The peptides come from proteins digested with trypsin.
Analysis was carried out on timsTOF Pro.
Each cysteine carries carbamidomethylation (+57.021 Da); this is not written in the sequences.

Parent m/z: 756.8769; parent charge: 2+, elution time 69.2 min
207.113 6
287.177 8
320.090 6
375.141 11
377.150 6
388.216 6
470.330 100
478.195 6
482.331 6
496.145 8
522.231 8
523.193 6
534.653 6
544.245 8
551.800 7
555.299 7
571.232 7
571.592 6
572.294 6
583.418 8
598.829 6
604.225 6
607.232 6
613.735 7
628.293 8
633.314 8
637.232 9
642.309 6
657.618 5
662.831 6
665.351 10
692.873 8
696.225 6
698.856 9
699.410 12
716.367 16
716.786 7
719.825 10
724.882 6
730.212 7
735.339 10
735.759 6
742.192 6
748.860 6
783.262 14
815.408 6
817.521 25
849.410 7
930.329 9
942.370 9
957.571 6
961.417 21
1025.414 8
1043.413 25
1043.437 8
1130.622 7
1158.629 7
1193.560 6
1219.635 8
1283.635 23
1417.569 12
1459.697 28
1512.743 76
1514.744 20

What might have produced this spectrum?
TQM[Oxidation]DGM[Oxidation]SFLPILK
Estimated confidence: high, 99%

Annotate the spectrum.
internal M[Oxidation]DG (320.090), b3 (377.150), y4 (470.330), y5 (583.418), y11-18^2 (633.314), b6 (696.225), b7 (783.262), y7 (817.521), b8 (930.329), y9-64 (957.571), b9-18 (1025.414), b9 (1043.413), y11-64 (1219.635), y11 (1283.635), precursor (1512.743)

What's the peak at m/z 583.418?
That's y5 at m/z 583.418, in other words the last 5 residues (LPILK), charge 1+.